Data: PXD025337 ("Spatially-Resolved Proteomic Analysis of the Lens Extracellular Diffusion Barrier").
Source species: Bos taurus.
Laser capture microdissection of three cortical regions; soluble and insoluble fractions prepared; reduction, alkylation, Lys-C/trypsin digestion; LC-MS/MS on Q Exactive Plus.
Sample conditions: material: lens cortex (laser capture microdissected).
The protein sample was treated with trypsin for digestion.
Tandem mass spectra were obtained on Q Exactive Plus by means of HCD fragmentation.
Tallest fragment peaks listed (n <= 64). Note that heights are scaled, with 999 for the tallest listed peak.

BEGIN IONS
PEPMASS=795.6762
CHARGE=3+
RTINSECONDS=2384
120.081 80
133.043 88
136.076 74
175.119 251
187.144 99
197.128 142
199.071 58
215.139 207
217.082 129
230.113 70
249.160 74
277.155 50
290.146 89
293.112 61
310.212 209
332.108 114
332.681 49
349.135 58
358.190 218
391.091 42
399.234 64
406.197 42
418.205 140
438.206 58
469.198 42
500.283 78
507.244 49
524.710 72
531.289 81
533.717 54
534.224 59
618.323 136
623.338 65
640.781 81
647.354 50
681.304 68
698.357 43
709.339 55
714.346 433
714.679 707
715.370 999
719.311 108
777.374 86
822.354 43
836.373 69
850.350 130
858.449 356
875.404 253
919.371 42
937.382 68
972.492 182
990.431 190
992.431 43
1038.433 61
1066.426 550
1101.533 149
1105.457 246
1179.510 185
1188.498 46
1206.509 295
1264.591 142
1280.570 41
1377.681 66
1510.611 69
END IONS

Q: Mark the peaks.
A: 175.119 is y1 +R, 290.146 is y2 +D, 418.205 is y3 +Q, 531.289 is y4 +L, 618.323 is y5 +S, 715.370 is y6 +P, 358.190 is y6 2+, 875.404 is y7 +C(cam), 438.206 is y7 2+, 990.431 is y8 +D, 1105.457 is y9 +D, 1206.509 is y10 +T, 719.311 is b6, 850.350 is b7 +M, 937.382 is b8 +S, 469.198 is b8 2+, 1066.426 is b9 +E, 533.717 is b9 2+, 1179.510 is b10 +I, 640.781 is b11 2+ +T, 1510.611 is b13 +DD, 1188.498 is y10-H2O, 919.371 is b8-H2O, 524.710 is b9-H2O 2+, 822.354 is a7, 1038.433 is a9, 187.144 is int(IT-CO), 197.128 is int(IT-H2O), 199.071 is int(SE-H2O), 215.139 is int(IT), 217.082 is int(SE), 332.108 is int(TDD), 391.091 is int(DDC(cam)), 120.081 is immonium F, 133.043 is immonium C(cam), 534.224 is b9 2+ isotope

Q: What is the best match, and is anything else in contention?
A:
- DDFRGQMSEITDDC(cam)PSLQDR (99%)

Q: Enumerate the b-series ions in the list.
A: b6, b7, b8, b9, b10, b11 and b13.

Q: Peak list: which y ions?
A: y1, y2, y3, y4, y5, y6, y7, y8, y9 and y10.

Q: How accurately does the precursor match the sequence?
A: With a calculated m/z of 795.6742, the error comes to +2.5 ppm.

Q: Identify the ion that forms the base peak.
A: The peak at m/z 715.370 comes from y6, that is, the last 6 residues (PSLQDR), charge 1+.